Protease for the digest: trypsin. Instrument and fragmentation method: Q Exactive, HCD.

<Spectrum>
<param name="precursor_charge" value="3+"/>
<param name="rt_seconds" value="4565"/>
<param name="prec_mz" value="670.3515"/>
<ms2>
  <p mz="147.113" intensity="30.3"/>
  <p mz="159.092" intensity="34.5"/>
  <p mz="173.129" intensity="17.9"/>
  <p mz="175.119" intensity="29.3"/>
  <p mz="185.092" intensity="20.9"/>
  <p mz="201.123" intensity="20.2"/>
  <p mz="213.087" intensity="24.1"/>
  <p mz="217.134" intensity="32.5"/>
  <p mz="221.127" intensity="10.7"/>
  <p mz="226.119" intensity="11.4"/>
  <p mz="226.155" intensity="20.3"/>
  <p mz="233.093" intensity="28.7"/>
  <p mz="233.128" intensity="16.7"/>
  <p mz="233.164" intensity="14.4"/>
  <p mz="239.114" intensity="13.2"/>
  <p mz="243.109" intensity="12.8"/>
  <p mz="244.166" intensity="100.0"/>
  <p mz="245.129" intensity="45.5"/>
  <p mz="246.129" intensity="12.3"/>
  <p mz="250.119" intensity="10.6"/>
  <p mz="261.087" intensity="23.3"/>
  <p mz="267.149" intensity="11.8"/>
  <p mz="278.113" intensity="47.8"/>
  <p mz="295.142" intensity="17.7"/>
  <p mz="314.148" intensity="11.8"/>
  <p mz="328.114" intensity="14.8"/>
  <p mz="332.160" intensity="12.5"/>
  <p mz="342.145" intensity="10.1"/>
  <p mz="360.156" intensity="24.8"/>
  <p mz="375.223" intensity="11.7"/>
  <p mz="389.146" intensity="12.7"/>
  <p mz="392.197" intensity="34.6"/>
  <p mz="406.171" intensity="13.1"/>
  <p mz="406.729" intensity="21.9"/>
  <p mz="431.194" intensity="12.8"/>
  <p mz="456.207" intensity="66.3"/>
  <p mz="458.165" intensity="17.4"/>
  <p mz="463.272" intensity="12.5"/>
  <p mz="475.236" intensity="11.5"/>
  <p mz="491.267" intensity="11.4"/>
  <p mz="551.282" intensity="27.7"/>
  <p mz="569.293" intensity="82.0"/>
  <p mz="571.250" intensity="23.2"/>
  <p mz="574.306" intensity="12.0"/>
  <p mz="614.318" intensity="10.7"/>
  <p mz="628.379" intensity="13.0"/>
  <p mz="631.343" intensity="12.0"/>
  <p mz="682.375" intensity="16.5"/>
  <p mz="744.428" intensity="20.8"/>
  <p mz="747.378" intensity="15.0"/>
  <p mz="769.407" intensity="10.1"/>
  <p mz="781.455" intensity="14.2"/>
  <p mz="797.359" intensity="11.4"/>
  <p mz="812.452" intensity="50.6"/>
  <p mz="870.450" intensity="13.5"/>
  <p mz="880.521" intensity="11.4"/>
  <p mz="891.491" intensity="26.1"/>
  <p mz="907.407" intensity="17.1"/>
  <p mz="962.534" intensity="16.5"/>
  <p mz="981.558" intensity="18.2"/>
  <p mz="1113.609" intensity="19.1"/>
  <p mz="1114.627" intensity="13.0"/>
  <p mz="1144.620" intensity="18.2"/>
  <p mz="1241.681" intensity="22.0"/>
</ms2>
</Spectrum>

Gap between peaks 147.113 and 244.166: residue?
The observed gap, 97.053, agrees with the residue mass of proline (P), 97.053.

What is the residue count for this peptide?
17 amino acid residues.

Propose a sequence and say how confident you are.
YNQPFFVTSLPDDKIPK (99%)

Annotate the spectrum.
147.113 (y1), 226.155 (y2-H2O), 244.166 (y2), 250.119 (a2), 261.087 (b2-NH3), 278.113 (b2), 328.114 (int. PDD), 389.146 (b3-NH3), 392.197 (int. PFF), 406.171 (b3), 406.729 (y7++), 456.207 (int. PDDK), 463.272 (y8++), 491.267 (int. PFFV), 569.293 (int. PDDKI), 797.359 (b6), 812.452 (y7), 1113.609 (y10)

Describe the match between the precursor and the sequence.
The m/z calculates to 670.3508, so the error is +1.0 ppm.